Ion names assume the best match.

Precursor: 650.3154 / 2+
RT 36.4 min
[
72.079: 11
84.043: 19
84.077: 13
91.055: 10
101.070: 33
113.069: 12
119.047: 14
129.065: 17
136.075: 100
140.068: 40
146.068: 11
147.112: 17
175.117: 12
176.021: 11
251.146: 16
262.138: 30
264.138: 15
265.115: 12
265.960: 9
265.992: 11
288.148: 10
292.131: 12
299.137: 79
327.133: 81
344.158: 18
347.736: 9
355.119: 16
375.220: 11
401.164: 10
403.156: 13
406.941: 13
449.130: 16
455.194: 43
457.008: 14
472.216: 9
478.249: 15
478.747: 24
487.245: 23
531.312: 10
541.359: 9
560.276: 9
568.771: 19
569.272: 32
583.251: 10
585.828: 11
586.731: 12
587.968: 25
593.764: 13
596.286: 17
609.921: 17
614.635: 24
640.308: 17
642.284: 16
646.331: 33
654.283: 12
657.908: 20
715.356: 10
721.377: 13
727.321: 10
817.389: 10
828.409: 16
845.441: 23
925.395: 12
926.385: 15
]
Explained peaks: 72.079 imm(V); 84.043 imm(Q-NH3); 101.070 imm(Q); 136.075 imm(Y); 147.112 y1; 262.138 y2; 299.137 a2; 327.133 b2; 375.220 y3; 455.194 b3; 478.249 y9-H2O^2; 478.747 y9-NH3^2; 487.245 y9^2; 531.312 y5; 560.276 y10-NH3^2; 568.771 y10^2; 583.251 b4; 646.331 y6; 654.283 b5; 828.409 y8-NH3; 845.441 y8; 925.395 b8
Plausible peptides:
1. YYQQADGVLDK - firm
Mass error: +1.5 ppm
Backbone bonds with an ion: 9 of 10
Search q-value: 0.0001
Precursor neutral mass: 1298.616 Da
Order taken from the database: G7-V8

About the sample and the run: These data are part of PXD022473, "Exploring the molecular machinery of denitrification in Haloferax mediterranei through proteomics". This one is from Haloferax mediterranei ATCC 33500. Recorded for this sample: strain: R-4 (ATCC 33500); material: membrane fraction (detergent micelles); genotype: wild type; treatment: anaerobic with 50 mM nitrate (denitrifying); time: 6 days anaerobic incubation; medium: 20% salt water with 0.5% yeast extract; extract: Triton X-100 solubilised membrane proteins; method: reversed-phase peptide LC, positive ESI QTOF, Auto MS/MS. Enzyme: trypsin. Method used for fragmentation: CID.